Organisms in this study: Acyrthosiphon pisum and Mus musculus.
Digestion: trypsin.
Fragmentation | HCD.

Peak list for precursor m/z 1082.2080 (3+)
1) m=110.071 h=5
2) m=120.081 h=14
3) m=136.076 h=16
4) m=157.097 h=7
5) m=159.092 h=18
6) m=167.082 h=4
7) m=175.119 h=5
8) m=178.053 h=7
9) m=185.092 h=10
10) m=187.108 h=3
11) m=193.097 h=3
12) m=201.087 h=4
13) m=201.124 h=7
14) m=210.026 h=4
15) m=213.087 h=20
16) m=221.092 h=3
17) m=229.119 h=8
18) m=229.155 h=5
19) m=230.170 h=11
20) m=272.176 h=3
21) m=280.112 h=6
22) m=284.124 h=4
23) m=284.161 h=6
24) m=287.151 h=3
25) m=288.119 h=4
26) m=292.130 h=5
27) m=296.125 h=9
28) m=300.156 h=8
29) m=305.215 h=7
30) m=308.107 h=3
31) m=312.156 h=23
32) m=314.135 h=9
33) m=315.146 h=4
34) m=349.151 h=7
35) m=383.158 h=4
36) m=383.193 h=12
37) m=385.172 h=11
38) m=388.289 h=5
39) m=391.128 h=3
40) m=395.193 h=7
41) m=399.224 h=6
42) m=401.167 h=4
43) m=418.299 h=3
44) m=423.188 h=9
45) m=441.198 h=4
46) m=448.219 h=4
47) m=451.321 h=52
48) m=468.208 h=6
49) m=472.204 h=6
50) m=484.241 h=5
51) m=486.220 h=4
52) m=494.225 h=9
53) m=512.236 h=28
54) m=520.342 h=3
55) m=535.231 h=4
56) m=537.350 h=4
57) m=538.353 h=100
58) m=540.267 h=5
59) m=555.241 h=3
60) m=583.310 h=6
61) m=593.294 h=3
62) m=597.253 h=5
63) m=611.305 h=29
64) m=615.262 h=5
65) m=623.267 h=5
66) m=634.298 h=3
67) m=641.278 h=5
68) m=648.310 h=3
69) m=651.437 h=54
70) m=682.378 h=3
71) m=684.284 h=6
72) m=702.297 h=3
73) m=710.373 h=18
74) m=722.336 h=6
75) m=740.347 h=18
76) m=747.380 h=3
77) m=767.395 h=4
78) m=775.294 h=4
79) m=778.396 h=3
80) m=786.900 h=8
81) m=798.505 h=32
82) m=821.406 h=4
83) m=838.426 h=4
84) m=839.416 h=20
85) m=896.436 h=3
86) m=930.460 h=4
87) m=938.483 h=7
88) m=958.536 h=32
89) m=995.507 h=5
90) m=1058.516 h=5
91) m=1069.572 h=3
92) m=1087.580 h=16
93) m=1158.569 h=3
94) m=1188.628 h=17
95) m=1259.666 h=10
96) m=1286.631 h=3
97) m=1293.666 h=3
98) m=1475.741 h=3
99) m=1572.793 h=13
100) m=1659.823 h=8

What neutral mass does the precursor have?
The value is 3243.602 Da, the product of (m/z − 1.00728) and 3.

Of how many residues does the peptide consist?
Residues: 26.

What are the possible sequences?
VEPDVAEVVGYQWLSPSEATEC[Carbamidomethyl]FLSK[TMTpro], probability 0.99

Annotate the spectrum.
imm(F) 120.081; imm(Y) 136.076; int. VG 157.097; imm(W) 159.092; int. SP-H2O 167.082; int. SP 185.092; int. GY-CO 193.097; int. AE 201.087; a(2)+ 201.124; int. PD 213.087; int. GY 221.092; b(2)+ 229.119; int. C[Carbamidomethyl]F-CO 280.112; int. QW-CO 287.151; int. SEA 288.119; int. YQ 292.130; int. PSE-H2O 296.125; int. VAE 300.156; intact tag 305.215; int. C[Carbamidomethyl]F 308.107; int. PDV 312.156; int. PSE 314.135; int. QW 315.146; int. GYQ 349.151; int. PDVA 383.193; int. PSEA 385.172; int. TEC[Carbamidomethyl] 391.128; int. VAEV 399.224; int. SPSE 401.167; b(4)-H2O+ 423.188; b(4)+ 441.198; int. VGYQ 448.219; y(1)+ 451.321; int. PSEAT 486.220; int. PDVAE 512.236; y(2)-H2O+ 520.342; int. GYQW 535.231; y(2)+ 538.353; b(5)+ 540.267; a(6)+ 583.310; b(6)-H2O+ 593.294; b(6)+ 611.305; int. PSEATE 615.262; y(3)+ 651.437; b(7)-H2O+ 722.336; b(7)+ 740.347; y(11)++ 786.900; y(4)+ 798.505; b(8)-H2O+ 821.406; b(8)+ 839.416; b(9)+ 938.483; y(5)+ 958.536; b(10)+ 995.507; y(6)-H2O+ 1069.572; y(6)+ 1087.580; b(11)+ 1158.569; y(7)+ 1188.628; y(8)+ 1259.666; b(12)+ 1286.631; y(10)+ 1475.741; y(11)+ 1572.793; y(12)+ 1659.823